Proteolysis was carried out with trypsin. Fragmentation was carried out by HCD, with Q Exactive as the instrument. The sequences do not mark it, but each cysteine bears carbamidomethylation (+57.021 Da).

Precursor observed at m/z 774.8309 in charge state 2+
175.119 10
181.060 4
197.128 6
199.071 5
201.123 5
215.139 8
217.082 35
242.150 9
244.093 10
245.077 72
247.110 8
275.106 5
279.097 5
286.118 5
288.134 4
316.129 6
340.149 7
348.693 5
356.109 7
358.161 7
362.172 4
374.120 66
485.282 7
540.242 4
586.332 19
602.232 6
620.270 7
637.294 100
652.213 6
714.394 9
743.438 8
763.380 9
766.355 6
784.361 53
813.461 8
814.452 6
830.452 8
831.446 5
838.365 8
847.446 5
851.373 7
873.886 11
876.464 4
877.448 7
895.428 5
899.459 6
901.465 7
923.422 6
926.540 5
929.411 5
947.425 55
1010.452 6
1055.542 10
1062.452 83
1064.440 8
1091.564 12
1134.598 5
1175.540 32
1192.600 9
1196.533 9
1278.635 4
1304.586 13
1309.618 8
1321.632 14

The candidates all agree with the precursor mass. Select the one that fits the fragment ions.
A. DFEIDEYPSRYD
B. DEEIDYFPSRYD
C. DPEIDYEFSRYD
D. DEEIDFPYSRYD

DEEIDYFPSRYD, option B.

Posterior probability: 0.99
Explained peaks:
217.08 → a2
245.08 → b2
279.10 → y2-18
340.15 → int EID-18
356.11 → b3-18
358.16 → int EID
374.12 → b3
540.24 → y4
602.23 → b5
620.27 → y5-17
637.29 → y5
766.36 → y6-18
784.36 → y6
929.41 → y7-18
947.43 → y7
1062.45 → y8
1175.54 → y9
1304.59 → y10